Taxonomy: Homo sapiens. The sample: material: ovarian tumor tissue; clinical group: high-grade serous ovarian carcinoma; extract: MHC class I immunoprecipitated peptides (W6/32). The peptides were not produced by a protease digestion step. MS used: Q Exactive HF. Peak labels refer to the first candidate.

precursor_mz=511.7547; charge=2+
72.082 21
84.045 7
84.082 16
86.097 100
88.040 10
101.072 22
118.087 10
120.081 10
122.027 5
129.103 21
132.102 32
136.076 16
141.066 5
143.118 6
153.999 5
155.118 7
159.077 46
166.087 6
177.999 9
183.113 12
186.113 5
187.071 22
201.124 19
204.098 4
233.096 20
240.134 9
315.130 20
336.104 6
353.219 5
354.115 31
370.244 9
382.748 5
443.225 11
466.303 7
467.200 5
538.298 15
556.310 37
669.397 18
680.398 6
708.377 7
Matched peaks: 84.045 imm(Q-NH3); 86.097 imm(L/I); 101.072 imm(Q); 122.027 y1+; 183.113 b2-H2O+; 201.124 b2+; 233.096 internal TM; 336.104 y3-H2O+; 354.115 y3+; 443.225 b4+; 467.200 y4+; 538.298 b5-H2O+; 556.310 b5+; 669.397 b6+
Top hit: SINQLITMC
Confidence in the match: 0.99
Mods: none | Formula: C42H75N11O14S2 | Intensity explained: 49% | Backbone bonds with an ion: 5 of 8 | Precursor neutral mass: 1021.495 Da | Order not fixed by the main ion series: S1-I2, N3-Q4, T7-M8